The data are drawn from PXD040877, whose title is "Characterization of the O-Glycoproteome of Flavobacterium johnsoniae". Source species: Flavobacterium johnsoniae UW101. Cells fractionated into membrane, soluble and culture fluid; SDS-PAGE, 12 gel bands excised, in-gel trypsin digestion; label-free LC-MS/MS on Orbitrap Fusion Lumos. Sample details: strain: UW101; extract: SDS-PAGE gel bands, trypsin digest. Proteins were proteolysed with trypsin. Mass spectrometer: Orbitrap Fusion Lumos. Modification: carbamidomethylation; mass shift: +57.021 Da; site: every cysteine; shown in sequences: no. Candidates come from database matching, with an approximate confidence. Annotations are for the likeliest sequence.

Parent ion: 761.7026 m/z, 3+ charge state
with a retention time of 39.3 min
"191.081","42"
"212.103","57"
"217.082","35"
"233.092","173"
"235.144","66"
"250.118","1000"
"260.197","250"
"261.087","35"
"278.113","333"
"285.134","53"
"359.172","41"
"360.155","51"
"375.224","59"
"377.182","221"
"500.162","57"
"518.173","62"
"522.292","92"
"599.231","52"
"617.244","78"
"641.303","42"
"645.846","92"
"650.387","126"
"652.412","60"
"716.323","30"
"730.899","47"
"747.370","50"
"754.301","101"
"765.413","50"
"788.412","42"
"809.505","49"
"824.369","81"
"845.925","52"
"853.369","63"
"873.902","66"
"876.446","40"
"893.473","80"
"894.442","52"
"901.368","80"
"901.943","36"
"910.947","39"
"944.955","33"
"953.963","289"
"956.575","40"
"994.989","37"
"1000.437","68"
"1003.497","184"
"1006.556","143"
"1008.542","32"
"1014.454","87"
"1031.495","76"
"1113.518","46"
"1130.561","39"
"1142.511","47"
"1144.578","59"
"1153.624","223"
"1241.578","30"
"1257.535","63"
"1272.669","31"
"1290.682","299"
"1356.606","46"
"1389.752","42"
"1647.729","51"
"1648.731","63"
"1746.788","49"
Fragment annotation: 260.197 = y2 +IK, 375.224 = y3 +D, 522.292 = y4 +F, 650.387 = y5 +K, 765.413 = y6 +D, 893.473 = y7 +Q, 1006.556 = y8 +I, 1153.624 = y9 +F, 1290.682 = y10 +H, 645.846 = y10²⁺, 1389.752 = y11 +V, 730.899 = y12²⁺ +A, 788.412 = y13²⁺ +D, 845.925 = y14²⁺ +D, 953.963 = y16²⁺ +SE, 1003.497 = y17²⁺ +V, 278.113 = b2 +NY, 377.182 = b3 +V, 876.446 = y7-NH3, 1272.669 = y10-H2O, 944.955 = y16-H2O²⁺, 994.989 = y17-NH3²⁺, 261.087 = b2-NH3, 359.172 = b3-H2O, 360.155 = b3-NH3, 250.118 = a2, 217.082 = SE internal, 285.134 = HF internal
Candidate peptides:
  NYVSEDDAVHFIQDKFDIK | confident
Theoretical neutral mass: 2282.0855 Da; Mass error: +0.2 ppm; Intensity explained: 65%; Bonds covered: 15 of 18; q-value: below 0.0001; Protein match: PfkB domain protein (Fjoh_4043, A5FCM4); Protein positions: 193-211; Species: Flavobacterium johnsoniae; Stretches of unproven order: N1-Y2, S4-E5, I18-K19